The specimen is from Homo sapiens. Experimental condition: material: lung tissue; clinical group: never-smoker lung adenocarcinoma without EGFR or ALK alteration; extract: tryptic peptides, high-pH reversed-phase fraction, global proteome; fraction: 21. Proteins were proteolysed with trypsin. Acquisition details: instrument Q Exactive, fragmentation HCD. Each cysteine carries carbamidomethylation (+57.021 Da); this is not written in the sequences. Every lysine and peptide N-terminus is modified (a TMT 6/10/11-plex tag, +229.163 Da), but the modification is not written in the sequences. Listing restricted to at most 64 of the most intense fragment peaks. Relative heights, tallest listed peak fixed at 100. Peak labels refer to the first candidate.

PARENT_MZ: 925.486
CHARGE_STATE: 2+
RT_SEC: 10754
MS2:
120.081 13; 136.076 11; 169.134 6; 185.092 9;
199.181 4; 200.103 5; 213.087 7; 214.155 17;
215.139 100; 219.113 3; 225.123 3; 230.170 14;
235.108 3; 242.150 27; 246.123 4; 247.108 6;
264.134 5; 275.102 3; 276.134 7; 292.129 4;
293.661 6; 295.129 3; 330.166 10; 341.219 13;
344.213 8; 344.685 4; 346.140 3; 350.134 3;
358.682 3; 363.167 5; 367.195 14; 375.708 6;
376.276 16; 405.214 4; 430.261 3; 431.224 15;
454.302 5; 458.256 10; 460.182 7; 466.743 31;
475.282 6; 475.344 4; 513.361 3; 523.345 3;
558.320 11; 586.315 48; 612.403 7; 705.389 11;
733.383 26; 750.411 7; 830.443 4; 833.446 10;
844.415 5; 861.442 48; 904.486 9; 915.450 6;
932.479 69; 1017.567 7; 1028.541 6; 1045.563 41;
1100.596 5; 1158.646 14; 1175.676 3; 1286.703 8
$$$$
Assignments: 215.139 y2 | 330.166 y3 | 344.213 b1 | 458.256 b2 | 586.315 b3 | 733.383 b4 | 861.442 b5 | 932.479 b6 | 1045.563 b7 | 1158.646 b8 | 1286.703 b9 | 844.415 b5-NH3 | 915.450 b6-NH3 | 1028.541 b7-NH3 | 430.261 a2 | 558.320 a3 | 705.389 a4 | 833.446 a5 | 904.486 a6 | 1017.567 a7 | 185.092 internal DP-CO | 200.103 internal QA | 213.087 internal DP | 214.155 internal LQ-CO | 235.108 internal YA | 242.150 internal LQ | 264.134 internal QY-CO | 276.134 internal QF | 292.129 internal QY | 350.134 internal YAD | 363.167 internal QYA | 405.214 internal LQY | 120.081 Imm-F | 136.076 Imm-Y | 230.170 cleaved tag
Proposed sequence: NNQFQALLQYADPV
Conf.: very strong
Modified residues: only the fixed ones
Elemental formula: C81[13C]4H129N20[15N]O25
Cleavages seen: 11 of 13
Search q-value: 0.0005